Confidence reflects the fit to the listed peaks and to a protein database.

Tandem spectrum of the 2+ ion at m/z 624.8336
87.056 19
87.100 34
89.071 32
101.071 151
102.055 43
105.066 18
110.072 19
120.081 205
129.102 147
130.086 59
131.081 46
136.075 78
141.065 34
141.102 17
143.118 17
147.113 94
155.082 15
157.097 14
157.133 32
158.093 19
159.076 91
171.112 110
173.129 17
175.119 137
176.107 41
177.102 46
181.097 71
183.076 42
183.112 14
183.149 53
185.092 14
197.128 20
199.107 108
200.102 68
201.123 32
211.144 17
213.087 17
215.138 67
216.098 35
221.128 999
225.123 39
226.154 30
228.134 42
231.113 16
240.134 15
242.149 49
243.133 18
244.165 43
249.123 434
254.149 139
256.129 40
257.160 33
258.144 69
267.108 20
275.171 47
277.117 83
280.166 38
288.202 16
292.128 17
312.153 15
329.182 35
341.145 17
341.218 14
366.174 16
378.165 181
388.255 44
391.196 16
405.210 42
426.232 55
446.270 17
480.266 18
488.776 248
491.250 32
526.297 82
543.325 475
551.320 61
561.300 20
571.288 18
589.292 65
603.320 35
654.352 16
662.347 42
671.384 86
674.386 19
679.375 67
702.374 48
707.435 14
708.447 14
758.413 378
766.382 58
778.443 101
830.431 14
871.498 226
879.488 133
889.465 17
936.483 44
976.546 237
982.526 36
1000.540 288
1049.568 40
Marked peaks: y1 +R = 175.119 | y2 +L = 288.202 | y4 +GT = 446.270 | y5 +P = 543.325 | y6 +Q = 671.384 | y7 +S = 758.413 | y8 +L = 871.498 | y9 +E = 1000.540 | b2 +TF = 249.123 | b3 +E = 378.165 | b4 +L = 491.250 | y1-NH3 = 158.093 | y5-NH3 = 526.297 | y6-NH3 = 654.352 | y9-H2O = 982.526 | b2-H2O = 231.113 | a2 = 221.128 | int. PG = 155.082 | int. LS-CO = 173.129 | int. LS-H2O = 183.112 | int. TL-H2O = 197.128 | int. LS = 201.123 | int. TL = 215.138 | int. SQ = 216.098 | int. EL-H2O = 225.123 | int. EL = 243.133 | int. PGT = 256.129 | int. FE = 277.117 | int. LSQ = 329.182 | int. LSQP = 426.232 | imm(Q) = 101.071 | imm(E) = 102.055 | imm(F) = 120.081
Rank 1: TFELSQPGTLR
Confidence in the match: 99%
Competing matches: -
Modifications: none
Molecular formula: C55H89N15O18
Calculated mass: 1247.6510 Da
Error: +1.3 ppm
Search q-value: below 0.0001
Protein match: Isocitrate dehydrogenase (NADP(+)) (PANT1444_LOCUS1262, A0A7S0H6H7)
Position in protein: 451-461
Species: Phaeocystis antarctica
Neutral mass: 1247.653 Da
Another precursor seems to contribute: ASIPTVQYLQK (2+), giving y1 = 147.113 | b2 = 159.076 | y2 = 275.171 | y3 = 388.255 | y4 = 551.320 | y5 = 679.375 | y6 = 778.443 | y7 = 879.488 | y8 = 976.546

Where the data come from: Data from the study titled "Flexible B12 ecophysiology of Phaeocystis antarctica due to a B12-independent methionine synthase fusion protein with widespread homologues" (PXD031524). Sample origin: Phaeocystis antarctica. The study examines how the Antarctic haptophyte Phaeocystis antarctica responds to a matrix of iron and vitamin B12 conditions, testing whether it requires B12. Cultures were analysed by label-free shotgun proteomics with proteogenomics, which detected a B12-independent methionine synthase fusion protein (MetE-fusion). enzyme=trypsin. Instrument | Q Exactive.